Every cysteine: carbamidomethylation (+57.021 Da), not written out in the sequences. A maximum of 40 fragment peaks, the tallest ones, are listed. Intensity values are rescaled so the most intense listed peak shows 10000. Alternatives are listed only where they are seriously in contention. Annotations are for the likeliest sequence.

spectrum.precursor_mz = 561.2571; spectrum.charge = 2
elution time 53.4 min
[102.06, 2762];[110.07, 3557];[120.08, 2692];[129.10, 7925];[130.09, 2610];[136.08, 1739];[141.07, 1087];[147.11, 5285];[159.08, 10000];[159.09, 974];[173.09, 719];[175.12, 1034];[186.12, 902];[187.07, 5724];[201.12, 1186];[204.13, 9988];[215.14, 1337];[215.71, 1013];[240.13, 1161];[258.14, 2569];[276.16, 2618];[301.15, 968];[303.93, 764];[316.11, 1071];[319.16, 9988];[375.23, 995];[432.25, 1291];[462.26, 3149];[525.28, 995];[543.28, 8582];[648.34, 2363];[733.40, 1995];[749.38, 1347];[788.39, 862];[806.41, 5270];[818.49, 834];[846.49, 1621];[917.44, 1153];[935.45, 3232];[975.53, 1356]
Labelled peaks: 147.11 is y1 +K; 276.16 is y2 +E; 375.23 is y3 +V; 462.26 is y4 +S; 648.34 is y5 +W; 749.38 is y6 +T; 806.41 is y7 +G; 935.45 is y8 +E; 187.07 is b2 +N(+0.98)A; 316.11 is b3 +E; 129.10 is y1-H2O; 130.09 is y1-NH3; 258.14 is y2-H2O; 788.39 is y7-H2O; 917.44 is y8-H2O; 159.08 is a2; 102.06 is imm. E; 159.09 is imm. W
Call: N(+0.98)AEGTWSVEK [0.98]
Modified residues: deamidation on N1 | Molecular formula: C48H72N12O19 | Calculated mass: 1120.5037 Da | Backbone bonds with an ion: 8 of 9 | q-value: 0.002 | From protein: Methanethiol oxidase (Selenbp1, P17563) | Location: 280-289 | Protein's organism: Mus musculus | Neutral mass: 1120.500 Da

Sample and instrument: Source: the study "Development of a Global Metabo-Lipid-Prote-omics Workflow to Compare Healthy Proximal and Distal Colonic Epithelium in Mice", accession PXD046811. Taxonomy: Mus musculus. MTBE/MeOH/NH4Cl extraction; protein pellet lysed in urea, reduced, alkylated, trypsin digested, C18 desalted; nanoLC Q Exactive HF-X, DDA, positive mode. Experimental condition: genotype: wild type; health: healthy. Enzyme: trypsin. Instrument and fragmentation method: Q Exactive HF-X, HCD.